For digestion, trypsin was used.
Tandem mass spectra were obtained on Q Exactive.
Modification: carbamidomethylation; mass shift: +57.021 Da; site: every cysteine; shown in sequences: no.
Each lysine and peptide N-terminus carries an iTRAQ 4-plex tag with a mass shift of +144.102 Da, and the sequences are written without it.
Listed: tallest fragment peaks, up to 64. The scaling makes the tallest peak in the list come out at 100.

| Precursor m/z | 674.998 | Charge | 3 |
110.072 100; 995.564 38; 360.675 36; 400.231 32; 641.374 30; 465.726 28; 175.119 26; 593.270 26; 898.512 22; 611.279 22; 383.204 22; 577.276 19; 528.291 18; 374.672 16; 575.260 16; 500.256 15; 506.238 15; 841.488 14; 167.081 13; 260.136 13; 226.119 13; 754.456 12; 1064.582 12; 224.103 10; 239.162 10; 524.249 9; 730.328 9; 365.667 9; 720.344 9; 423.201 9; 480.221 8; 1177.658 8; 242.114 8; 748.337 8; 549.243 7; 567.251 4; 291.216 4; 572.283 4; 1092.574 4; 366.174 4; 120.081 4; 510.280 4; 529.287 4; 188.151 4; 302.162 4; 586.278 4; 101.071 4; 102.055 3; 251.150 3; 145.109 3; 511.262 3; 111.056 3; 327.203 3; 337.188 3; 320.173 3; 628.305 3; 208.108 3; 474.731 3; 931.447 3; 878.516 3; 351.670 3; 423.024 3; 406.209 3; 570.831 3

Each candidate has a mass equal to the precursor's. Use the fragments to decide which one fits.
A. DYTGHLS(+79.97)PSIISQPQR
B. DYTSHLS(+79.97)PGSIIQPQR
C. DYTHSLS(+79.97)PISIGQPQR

Answer: B (DYTSHLS(+79.97)PGSIIQPQR).

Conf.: 99%
What each peak is: 101.07 immonium Q, 110.07 immonium H, 145.11 intact tag, 175.12 y1, 224.10 internal PGS-H2O, 226.12 internal QP, 242.11 internal PGS, 251.15 internal HL, 260.14 b1, 365.67 b5-H2O++, 374.67 b5++, 383.20 y3-NH3, 400.23 y3, 423.20 b2, 465.73 b7-H3PO4++, 506.24 b3-H2O, 510.28 y4-H2O, 511.26 y4-NH3, 524.25 b3, 528.29 y4, 586.28 b10-H3PO4++, 593.27 b4-H2O, 611.28 b4, 641.37 y5, 720.34 a5, 730.33 b5-H2O, 748.34 b5, 754.46 y6, 841.49 y7, 898.51 y8, 995.56 y9, 1064.58 y10-H3PO4, 1177.66 y11-H3PO4